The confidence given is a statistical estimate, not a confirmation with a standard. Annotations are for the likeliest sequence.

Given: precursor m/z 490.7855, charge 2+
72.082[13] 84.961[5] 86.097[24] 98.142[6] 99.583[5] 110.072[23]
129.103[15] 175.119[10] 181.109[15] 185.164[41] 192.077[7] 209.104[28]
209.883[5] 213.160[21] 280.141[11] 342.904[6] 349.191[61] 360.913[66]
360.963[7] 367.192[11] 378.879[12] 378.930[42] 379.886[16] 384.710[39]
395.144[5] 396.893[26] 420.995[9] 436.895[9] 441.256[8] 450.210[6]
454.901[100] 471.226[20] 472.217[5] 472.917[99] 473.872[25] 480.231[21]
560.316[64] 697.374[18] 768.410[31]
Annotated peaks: 175.119 y1, 560.316 y6, 697.374 y7, 349.191 y7++, 768.410 y8, 384.710 y8++, 441.256 y9++, 213.160 b2, 185.164 a2, 280.141 int(AHA), 72.082 imm(V), 86.097 imm(L/I), 110.072 imm(H)
Ranked matches:
1. VIAHAGVASR, 99%
Calculated monoisotopic mass: 979.5563 Da; Error: +0.1 ppm; Share of listed intensity explained: 39%; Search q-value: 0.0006; Measured neutral mass: 979.556 Da; Residues the ladder does not order: A5-S9

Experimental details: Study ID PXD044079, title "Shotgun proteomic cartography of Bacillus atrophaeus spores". organism=Bacillus atrophaeus ATCC 9372. Sample details: strain: ATCC 9372; material: spores; extract: SDS-PAGE single band, trypsin digest. Proteolysis: trypsin. MS instrument: Q Exactive HF.